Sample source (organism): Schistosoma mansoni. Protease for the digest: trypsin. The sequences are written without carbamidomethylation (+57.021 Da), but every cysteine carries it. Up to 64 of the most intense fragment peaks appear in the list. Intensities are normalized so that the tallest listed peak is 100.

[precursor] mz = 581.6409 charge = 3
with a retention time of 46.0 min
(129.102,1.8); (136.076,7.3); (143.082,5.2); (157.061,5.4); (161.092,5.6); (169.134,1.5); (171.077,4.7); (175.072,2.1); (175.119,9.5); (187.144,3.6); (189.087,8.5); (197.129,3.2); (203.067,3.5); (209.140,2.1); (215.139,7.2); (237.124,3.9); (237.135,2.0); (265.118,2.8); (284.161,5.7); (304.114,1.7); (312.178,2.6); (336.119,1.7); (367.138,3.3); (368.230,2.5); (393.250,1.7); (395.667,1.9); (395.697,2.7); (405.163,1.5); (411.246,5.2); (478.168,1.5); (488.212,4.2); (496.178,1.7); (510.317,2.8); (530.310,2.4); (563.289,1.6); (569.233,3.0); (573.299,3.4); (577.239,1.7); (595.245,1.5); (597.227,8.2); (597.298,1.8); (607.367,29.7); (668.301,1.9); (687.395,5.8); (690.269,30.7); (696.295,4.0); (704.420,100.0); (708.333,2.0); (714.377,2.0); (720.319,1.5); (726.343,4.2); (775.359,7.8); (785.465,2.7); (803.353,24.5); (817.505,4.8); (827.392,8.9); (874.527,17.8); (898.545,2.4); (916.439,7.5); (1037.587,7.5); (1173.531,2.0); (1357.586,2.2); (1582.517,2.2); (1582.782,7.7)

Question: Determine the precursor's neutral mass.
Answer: Result 1741.901 Da; calc: (m/z − 1.00728) × 3.

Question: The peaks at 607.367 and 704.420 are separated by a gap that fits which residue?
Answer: Subtraction gives 97.053, which matches the residue mass of proline (P) (97.053).

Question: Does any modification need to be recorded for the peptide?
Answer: No, none.

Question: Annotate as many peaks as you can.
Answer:
mz,ion
175.119,y1
312.178,y2
411.246,y3
510.317,y4
607.367,y5
704.420,y6
817.505,y7
874.527,y8
1037.587,y9
189.087,b2
687.395,y6-NH3
171.077,b2-H2O
284.161,b3-H2O
161.092,a2
169.134,internal PV-CO
187.144,internal TI-CO
197.129,internal PV
209.140,internal VH-CO
215.139,internal TI
237.135,internal VH
304.114,internal STD
336.119,internal DYG
393.250,internal PPVV
405.163,internal TSTD
530.310,internal PPVVH
136.076,Y immonium

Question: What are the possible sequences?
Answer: STITSTDYGLPPVVHR
ID confidence: 99%

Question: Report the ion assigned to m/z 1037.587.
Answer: m/z 1037.587 is labelled y9, which refers to the last 9 residues (YGLPPVVHR), charge 1+.

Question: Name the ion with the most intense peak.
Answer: Peak at m/z 704.420, assigned y6: the last 6 residues (PPVVHR), charge 1+.

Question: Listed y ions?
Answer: y1, y2, y3, y4, y5, y6, y7, y8 and y9.